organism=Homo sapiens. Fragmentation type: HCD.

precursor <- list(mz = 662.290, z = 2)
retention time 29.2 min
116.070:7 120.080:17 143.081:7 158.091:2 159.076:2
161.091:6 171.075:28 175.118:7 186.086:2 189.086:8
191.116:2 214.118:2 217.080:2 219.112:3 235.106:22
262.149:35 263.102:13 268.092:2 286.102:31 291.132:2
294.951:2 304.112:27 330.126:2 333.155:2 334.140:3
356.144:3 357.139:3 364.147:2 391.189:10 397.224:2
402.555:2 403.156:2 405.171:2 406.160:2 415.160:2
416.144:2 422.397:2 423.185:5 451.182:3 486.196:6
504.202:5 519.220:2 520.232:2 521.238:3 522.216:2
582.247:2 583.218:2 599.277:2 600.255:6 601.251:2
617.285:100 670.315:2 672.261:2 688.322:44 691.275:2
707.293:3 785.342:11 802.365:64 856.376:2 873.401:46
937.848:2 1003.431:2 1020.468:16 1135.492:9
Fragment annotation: 120.080: Imm-F, 158.091: y1-NH3, 161.091: a2, 171.075: b2-H2O, 175.118: y1, 186.086: internal-AN, 189.086: b2, 191.116: internal-FA-CO, 217.080: internal-TD, 219.112: internal-FA, 235.106: internal-DF-CO, 262.149: y2, 263.102: internal-DF, 286.102: b3-H2O, 304.112: b3, 333.155: internal-FAN, 334.140: internal-DFA, 356.144: internal-PEE, 364.147: internal-TDF, 391.189: y3, 423.185: a4, 451.182: b4, 504.202: b5-H2O, 520.232: y4, 522.216: b5, 599.277: y5-H2O, 600.255: y5-NH3, 617.285: y5, 670.315: y6-H2O, 688.322: y6, 707.293: b7, 785.342: y7-NH3, 802.365: y7, 856.376: y8-NH3, 873.401: y8, 1020.468: y9, 1135.492: y10
Top hit: STDFANAPEESR
Certainty: 99%
Next best: none found
Molecular formula: C54H82N16O23 | Share of listed intensity explained: 89% | Taxon: Homo sapiens | Neutral mass: 1322.565 Da | Order not fixed by the main ion series: S1-T2